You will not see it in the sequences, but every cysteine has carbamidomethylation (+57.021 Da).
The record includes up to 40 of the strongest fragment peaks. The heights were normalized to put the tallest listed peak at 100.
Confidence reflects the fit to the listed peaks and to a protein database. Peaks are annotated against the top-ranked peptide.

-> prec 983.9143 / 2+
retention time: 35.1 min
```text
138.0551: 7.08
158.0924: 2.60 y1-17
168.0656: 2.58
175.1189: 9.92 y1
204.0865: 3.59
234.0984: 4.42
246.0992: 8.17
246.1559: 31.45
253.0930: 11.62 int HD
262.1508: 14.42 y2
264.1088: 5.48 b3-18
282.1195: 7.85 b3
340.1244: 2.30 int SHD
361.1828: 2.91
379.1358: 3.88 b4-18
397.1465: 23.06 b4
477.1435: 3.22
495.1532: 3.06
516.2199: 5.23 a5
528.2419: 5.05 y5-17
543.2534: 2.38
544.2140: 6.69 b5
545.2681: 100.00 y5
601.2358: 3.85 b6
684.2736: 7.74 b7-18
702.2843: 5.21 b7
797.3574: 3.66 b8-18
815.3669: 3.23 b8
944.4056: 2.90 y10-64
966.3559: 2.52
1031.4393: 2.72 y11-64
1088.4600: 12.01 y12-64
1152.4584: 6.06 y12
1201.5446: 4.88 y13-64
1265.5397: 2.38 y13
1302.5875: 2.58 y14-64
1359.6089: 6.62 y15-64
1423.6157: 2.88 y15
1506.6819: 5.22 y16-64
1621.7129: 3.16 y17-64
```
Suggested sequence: GSHDFGTIGSGGSM[+15.9949]DPGESR
Posterior probability: 0.90
Lower-ranked matches: -
PTMs: oxidation on M14 | Elemental formula: C78H119N25O33S | Error: +0.9 ppm | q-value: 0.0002 | Organism: Treponema denticola | Observed mass: 1965.814 Da | Stretches of unproven order: G1-H3, G9-D15, P16-E18

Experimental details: The biological source of the sample is Treponema denticola ATCC 35405. Conditions of this sample: strain: ATCC 35405. Proteins were digested with trypsin. The mass spectrometer was Q Exactive.